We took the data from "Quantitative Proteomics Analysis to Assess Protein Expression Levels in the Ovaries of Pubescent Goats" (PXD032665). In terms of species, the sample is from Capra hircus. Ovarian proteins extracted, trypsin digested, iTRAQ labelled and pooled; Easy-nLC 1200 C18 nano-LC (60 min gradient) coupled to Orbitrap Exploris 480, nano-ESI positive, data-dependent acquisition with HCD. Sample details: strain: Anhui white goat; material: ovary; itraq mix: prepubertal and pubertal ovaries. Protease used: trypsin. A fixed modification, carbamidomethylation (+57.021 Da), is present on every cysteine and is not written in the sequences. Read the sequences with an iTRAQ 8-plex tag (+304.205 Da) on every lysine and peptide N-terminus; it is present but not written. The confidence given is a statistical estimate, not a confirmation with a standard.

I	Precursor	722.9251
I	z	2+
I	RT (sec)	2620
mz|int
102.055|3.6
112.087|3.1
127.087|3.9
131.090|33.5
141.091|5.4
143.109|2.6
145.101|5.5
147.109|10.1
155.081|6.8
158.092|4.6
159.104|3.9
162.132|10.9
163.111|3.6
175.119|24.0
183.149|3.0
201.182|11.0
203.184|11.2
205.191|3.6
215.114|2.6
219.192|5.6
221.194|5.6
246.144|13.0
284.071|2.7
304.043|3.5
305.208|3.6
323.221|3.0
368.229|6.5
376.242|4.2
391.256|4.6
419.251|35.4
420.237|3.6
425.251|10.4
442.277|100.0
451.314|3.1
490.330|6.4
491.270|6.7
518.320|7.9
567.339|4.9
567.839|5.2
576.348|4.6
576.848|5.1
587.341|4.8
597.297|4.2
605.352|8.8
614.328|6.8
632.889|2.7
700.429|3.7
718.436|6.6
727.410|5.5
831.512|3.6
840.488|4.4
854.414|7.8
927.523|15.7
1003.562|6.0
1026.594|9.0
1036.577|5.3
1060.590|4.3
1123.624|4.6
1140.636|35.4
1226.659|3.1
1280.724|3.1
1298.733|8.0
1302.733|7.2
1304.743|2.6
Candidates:
1) NVSLLGDGPLR (confidence 99%)
Modified residues: only the fixed ones
Formula: C56[13C]7H109N18[15N]O19
Monoisotopic mass: 1443.8352 Da
Mass error: +0.3 ppm
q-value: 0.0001
Neutral mass: 1443.836 Da
Stretches of unproven order: G6-D7, P9-L10
Peak labels: 112.087 (Imm-R-NH3), 127.087 (int GP-CO), 155.081 (int GP), 158.092 (y1-NH3), 175.119 (y1), 368.229 (y3-NH3), 391.256 (a1), 419.251 (b1), 425.251 (y4-NH3), 442.277 (y4), 490.330 (a2), 518.320 (b2), 587.341 (b3-H2O), 597.297 (y6-NH3), 605.352 (b3), 614.328 (y6), 700.429 (b4-H2O), 718.436 (b4), 727.410 (y7), 831.512 (b5), 840.488 (y8), 927.523 (y9), 1003.562 (b7), 1026.594 (y10), 1060.590 (b8), 1140.636 (b9-NH3)